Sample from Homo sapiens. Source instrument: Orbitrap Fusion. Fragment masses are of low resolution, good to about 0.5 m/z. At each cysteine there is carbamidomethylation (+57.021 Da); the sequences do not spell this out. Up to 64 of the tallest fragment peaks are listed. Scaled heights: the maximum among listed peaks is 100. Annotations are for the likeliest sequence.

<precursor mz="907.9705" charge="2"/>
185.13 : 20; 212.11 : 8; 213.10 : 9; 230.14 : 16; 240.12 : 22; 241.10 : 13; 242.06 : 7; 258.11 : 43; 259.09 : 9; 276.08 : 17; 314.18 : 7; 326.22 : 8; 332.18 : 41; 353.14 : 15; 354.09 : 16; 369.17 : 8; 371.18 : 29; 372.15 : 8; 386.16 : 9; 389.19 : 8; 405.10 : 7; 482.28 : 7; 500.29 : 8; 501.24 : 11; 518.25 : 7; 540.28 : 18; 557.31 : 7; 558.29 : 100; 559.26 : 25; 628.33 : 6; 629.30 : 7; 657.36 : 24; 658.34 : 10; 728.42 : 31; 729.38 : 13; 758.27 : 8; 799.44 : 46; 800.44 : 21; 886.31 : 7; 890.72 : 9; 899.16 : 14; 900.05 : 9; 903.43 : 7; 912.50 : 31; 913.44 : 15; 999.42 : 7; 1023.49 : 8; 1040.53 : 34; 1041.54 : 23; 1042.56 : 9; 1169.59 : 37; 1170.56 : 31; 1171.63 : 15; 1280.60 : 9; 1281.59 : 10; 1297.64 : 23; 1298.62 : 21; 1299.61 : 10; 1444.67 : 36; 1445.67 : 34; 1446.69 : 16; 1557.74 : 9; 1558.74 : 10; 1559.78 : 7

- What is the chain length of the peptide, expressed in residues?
  Residue count: 15.

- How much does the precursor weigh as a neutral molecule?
  Take the m/z, subtract 1.00728, multiply what remains by 2, and you get 1813.926 Da.

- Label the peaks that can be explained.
  185.13 y1 +R[+10.0083]; 332.18 y2 +F; 558.29 y4 +PE; 657.36 y5 +V; 728.42 y6 +A; 799.44 y7 +A; 912.50 y8 +L; 1040.53 y9 +Q; 1169.59 y10 +E; 1297.64 y11 +Q; 1444.67 y12 +F; 1557.74 y13 +I; 258.11 b2 +QE; 371.18 b3 +I; 518.25 b4 +F; 903.43 b7 +QEQ; 314.18 y2-H2O; 540.28 y4-H2O; 1023.49 y9-NH3; 1280.60 y11-NH3; 240.12 b2-H2O; 353.14 b3-H2O; 354.09 b3-NH3; 500.29 b4-H2O; 501.24 b4-NH3; 628.33 b5-H2O; 629.30 b5-NH3; 758.27 b6-NH3; 886.31 b7-NH3; 999.42 b8-NH3; 230.14 a2; 899.16 precursor-H2O^2+; 372.15 b3 isotope; 559.26 y4 isotope; 658.34 y5 isotope; 729.38 y6 isotope; 800.44 y7 isotope; 913.44 y8 isotope; 1041.54 y9 isotope; 1170.56 y10 isotope; 1298.62 y11 isotope; 1445.67 y12 isotope; 1558.74 y13 isotope

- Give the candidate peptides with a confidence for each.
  {"QEIFQEQLAAVPEFR[+10.0083]": "99%"}

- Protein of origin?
  Coatomer subunit gamma-1 (COPG1, Q9Y678), residues 610 to 624.

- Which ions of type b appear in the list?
  b2, b3, b4 and b7.

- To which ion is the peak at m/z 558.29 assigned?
  m/z 558.29 corresponds to y4, i.e. the last 4 residues (PEFR), charge 1+.

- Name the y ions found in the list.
  y1, y2, y4, y5, y6, y7, y8, y9, y10, y11, y12 and y13.